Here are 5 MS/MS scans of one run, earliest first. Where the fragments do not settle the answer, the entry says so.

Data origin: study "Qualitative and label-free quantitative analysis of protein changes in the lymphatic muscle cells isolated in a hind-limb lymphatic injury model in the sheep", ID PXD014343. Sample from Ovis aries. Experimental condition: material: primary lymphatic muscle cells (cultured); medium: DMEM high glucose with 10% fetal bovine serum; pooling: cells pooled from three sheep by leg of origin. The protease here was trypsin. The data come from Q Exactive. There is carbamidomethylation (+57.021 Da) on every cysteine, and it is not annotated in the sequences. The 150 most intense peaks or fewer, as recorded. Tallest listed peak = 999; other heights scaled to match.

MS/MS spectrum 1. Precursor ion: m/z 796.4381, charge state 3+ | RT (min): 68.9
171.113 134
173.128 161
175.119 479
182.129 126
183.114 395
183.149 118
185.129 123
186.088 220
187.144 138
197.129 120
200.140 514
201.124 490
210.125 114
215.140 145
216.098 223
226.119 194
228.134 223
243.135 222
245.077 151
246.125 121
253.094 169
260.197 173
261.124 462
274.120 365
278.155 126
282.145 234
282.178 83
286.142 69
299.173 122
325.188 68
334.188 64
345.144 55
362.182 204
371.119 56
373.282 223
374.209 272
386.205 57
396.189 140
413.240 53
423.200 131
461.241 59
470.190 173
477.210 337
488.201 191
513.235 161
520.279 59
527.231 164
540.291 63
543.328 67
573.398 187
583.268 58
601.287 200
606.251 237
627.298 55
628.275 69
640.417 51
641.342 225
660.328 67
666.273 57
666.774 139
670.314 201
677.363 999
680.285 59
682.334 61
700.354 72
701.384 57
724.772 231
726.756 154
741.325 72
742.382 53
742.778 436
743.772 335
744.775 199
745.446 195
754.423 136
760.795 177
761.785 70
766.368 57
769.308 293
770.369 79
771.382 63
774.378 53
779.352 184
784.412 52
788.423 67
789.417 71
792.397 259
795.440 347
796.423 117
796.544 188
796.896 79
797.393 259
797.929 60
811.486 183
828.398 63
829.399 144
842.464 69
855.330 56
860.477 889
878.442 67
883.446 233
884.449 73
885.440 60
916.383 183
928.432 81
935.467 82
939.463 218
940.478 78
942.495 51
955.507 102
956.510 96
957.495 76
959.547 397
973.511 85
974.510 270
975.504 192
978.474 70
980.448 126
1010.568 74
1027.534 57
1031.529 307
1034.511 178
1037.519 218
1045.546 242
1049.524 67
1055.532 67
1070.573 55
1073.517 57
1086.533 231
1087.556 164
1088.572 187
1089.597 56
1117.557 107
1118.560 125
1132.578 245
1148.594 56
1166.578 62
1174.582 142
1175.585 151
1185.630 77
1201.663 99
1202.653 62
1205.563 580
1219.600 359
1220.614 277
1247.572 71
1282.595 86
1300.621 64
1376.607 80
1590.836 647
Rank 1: QVANMTKPTTIIEVN(+0.98)GDTVIIK at M+1
P(correct): 0.85
Fragment assignments: {"187.144": "y3++", "200.140": "a2", "210.125": "b2-H2O", "228.134": "b2", "260.197": "y2", "282.145": "b3-NH3", "299.173": "b3", "373.282": "y3", "396.189": "b4-NH3", "413.240": "int PTTI", "527.231": "b5-NH3", "573.398": "y5", "627.298": "b6-H2O", "628.275": "b6-NH3", "641.342": "b12-NH3++", "745.446": "y7", "842.464": "y8-H2O", "860.477": "y8", "959.547": "y9", "1055.532": "b10-NH3", "1070.573": "y10-H2O", "1088.572": "y10", "1185.630": "b11", "1201.663": "y11"}

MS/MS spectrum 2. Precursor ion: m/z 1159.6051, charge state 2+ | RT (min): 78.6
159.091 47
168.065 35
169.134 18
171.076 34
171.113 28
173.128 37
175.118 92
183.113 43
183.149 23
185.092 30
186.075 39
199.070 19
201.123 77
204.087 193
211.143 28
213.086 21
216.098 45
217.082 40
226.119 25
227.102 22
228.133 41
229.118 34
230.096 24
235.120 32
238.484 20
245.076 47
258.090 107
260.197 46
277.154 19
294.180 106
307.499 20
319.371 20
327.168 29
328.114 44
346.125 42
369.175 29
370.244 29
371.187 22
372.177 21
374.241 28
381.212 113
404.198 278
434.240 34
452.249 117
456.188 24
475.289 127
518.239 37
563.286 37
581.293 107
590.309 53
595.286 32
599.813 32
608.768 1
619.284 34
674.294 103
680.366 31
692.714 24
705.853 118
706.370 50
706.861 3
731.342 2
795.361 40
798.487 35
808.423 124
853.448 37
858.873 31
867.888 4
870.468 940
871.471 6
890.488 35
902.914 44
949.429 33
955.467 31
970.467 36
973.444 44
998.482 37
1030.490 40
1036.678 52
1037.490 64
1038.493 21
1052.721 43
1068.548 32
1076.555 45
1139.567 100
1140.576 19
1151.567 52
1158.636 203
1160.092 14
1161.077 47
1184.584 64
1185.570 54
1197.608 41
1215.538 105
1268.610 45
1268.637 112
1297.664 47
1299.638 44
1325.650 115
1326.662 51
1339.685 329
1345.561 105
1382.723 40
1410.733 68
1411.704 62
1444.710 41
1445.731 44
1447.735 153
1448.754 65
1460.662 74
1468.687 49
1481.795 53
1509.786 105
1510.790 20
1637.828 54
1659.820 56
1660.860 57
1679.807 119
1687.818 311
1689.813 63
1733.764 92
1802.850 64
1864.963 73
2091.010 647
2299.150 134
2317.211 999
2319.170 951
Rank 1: RLSPITSDPTEAAAVGAVEASFK at M+1
P(correct): 0.99
Fragment assignments: {"228.133": "int AVG", "277.154": "y2-NH3", "294.180": "y2", "381.212": "y3", "434.240": "y4-H2O", "452.249": "y4", "563.286": "y5-H2O", "581.293": "y5", "590.309": "b11-H2O++", "680.366": "y6", "705.853": "b14++", "808.423": "y8", "853.448": "b8-NH3", "870.468": "b8", "871.471": "b8 isotope", "1068.548": "b10", "1197.608": "b11", "1268.637": "b12", "1339.685": "b13", "1382.723": "a14", "1410.733": "b14", "1447.735": "y15", "1481.795": "a15", "1509.786": "b15", "1510.790": "b15 isotope", "1637.828": "b17", "2317.211": "parent"}

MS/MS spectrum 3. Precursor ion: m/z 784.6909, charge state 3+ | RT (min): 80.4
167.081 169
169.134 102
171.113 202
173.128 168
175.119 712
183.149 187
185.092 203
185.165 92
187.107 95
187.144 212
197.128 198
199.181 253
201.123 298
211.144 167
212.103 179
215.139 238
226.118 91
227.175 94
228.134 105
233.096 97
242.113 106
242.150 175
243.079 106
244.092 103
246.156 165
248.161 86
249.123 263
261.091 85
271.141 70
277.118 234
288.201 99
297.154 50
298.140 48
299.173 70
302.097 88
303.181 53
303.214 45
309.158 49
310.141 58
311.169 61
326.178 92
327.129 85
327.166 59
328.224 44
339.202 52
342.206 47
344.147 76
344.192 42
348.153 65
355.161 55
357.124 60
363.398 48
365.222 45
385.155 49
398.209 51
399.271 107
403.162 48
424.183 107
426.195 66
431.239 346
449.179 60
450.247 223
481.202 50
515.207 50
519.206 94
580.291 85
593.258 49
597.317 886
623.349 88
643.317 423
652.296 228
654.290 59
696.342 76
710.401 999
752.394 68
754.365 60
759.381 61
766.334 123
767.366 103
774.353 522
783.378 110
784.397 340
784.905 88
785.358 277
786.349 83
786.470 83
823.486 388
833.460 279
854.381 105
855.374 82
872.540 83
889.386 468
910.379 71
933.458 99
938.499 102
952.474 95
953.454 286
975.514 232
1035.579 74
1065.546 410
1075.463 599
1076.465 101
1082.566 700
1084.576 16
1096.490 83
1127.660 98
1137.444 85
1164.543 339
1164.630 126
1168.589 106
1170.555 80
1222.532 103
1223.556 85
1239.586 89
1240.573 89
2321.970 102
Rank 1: EMNPPDNIDNEGSDIIFFQR at M+1
P(correct): 0.75
Next best: EMNPPDN(+0.98)IDNEGSDIIFFQR, probability 0.05
The 1 Da shift has two readings: isotope or deamidation.
Fragment assignments under the best match: {"175.119": "y1", "233.096": "a2", "243.079": "b2-H2O", "261.091": "b2", "303.181": "y2", "309.158": "int NPP", "310.141": "int PPD", "327.129": "int PDN", "342.206": "int DII", "357.124": "b3-H2O", "424.183": "int NPPD", "450.247": "y3", "580.291": "y4-NH3", "597.317": "y4", "652.296": "int PPDNID", "710.401": "y5", "823.486": "y6", "1065.546": "y9-NH3", "1082.566": "y9"}

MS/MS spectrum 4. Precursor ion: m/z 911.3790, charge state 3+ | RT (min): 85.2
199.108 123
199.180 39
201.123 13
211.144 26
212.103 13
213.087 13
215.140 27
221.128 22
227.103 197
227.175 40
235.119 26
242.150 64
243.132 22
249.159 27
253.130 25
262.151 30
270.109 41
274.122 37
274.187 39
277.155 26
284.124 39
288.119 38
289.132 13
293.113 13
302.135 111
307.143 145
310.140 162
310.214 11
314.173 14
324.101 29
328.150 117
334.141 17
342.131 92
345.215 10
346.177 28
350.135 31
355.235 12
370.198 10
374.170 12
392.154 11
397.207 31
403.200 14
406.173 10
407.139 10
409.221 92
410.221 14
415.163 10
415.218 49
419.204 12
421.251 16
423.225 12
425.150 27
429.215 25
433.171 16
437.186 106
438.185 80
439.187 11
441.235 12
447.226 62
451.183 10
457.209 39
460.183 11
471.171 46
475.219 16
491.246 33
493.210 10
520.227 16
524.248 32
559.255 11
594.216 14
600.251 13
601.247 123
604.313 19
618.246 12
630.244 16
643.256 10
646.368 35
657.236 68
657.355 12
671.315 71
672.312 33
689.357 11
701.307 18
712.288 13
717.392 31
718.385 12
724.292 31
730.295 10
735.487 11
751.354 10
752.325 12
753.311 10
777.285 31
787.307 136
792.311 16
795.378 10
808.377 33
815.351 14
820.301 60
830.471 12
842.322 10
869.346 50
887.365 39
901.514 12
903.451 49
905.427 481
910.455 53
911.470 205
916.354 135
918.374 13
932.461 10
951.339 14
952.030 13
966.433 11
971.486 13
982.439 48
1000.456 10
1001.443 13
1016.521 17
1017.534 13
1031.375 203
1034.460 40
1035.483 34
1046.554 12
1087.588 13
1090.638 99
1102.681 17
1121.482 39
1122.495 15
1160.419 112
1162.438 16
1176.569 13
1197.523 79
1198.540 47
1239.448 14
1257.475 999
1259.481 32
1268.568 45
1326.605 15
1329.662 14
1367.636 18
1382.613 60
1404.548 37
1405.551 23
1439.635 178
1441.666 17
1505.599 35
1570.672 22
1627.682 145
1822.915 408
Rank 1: GETYCLYLPETFPEDEGEYMCK at M+1
P(correct): 0.99
Fragment assignments: {"270.109": "b3-H2O", "288.119": "b3", "289.132": "y2-H2O", "307.143": "y2", "310.140": "int PET-H2O", "328.150": "int PET", "342.131": "int PED", "346.177": "int TFP", "350.135": "int GEY", "374.170": "int FPE", "407.139": "int TYC-H2O", "425.150": "int TYC", "433.171": "b4-H2O", "437.186": "int YCL", "441.235": "int LPET", "451.183": "b4", "471.171": "int PEDE", "475.219": "int PETF", "600.251": "int YCLY", "601.247": "y4", "657.236": "int PEDEGE", "712.288": "y5-H2O", "724.292": "b6", "730.295": "y5", "753.311": "y12++", "787.307": "y6", "869.346": "b7-H2O", "887.365": "b7", "916.354": "y7", "982.439": "b8-H2O", "1000.456": "b8", "1031.375": "y8", "1160.419": "y9", "1239.448": "y10-H2O", "1257.475": "y10", "1404.548": "y11", "1405.551": "y11 isotope", "1505.599": "y12"}

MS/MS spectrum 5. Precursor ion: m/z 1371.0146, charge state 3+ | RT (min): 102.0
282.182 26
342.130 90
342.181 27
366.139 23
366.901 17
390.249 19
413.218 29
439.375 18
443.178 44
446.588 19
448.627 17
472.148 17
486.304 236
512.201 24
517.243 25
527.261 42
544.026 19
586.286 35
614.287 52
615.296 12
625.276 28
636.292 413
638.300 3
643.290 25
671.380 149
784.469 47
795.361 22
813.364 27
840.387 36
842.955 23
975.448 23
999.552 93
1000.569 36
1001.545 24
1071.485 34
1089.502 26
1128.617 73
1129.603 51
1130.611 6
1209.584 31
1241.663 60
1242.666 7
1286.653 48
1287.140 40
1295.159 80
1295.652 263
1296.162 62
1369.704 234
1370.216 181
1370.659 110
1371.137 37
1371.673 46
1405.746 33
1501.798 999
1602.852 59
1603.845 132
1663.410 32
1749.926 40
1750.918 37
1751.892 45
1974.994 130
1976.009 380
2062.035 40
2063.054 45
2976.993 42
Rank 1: VLSYPEDTSISTVEPPFANSPEFTPYLETNLGQPTIR at M+1
P(correct): 0.85
Fragment assignments: {"282.182": "b3-H2O", "342.130": "int PED", "342.181": "int PPF", "413.218": "int PPFA", "443.178": "int PEDT", "486.304": "y4", "517.243": "int PFANS", "527.261": "int PPFAN", "643.290": "int PEDTSI", "671.380": "y6", "784.469": "y7", "999.552": "y9", "1128.617": "y10", "1241.663": "y11", "1242.666": "y11 isotope", "1286.653": "y23-NH3++", "1295.159": "y23++", "1295.652": "y23++ isotope", "1296.162": "y23++ 2nd isotope", "1501.798": "y13", "1602.852": "y14", "1603.845": "y14 isotope", "1749.926": "y15", "1750.918": "y15 isotope", "1976.009": "y17"}